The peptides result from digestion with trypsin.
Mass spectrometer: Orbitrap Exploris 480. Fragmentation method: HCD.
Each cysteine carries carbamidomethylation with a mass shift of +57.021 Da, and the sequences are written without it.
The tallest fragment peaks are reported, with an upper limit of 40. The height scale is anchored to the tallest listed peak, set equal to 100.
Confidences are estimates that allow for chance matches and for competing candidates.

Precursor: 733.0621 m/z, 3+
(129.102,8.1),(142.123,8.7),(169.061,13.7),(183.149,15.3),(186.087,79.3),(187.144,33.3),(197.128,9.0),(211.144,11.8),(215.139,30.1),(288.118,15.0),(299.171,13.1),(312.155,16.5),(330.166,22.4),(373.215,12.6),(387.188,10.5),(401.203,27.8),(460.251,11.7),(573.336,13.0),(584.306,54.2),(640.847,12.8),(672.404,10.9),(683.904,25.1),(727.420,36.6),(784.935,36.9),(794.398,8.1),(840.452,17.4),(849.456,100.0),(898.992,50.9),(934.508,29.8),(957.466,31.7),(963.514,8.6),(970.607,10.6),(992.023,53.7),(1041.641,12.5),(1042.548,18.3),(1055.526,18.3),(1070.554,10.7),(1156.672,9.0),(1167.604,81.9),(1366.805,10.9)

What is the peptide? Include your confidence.
LTDAVEDSPLDAGKLVLSPTR
Confidence: 0.99

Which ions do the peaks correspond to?
373.215	y3
460.251	y4
573.336	y5
672.404	y6
970.607	y9
1041.641	y10
1156.672	y11
1366.805	y13
683.904	y13^2
727.420	y14^2
784.935	y15^2
849.456	y16^2
898.992	y17^2
934.508	y18^2
992.023	y19^2
1042.548	y20^2
215.139	b2
330.166	b3
401.203	b4
840.452	y16-H2O^2
197.128	b2-H2O
312.155	b3-H2O
187.144	a2
183.149	internal PL-CO
211.144	internal PL
288.118	internal TDA
387.188	internal TDAV
Another precursor seems to contribute: GQLPIYDNFGITK (2+), giving b2 186.087, b3 299.171, y7 794.398, y8 957.466, y9 1070.554, y10 1167.604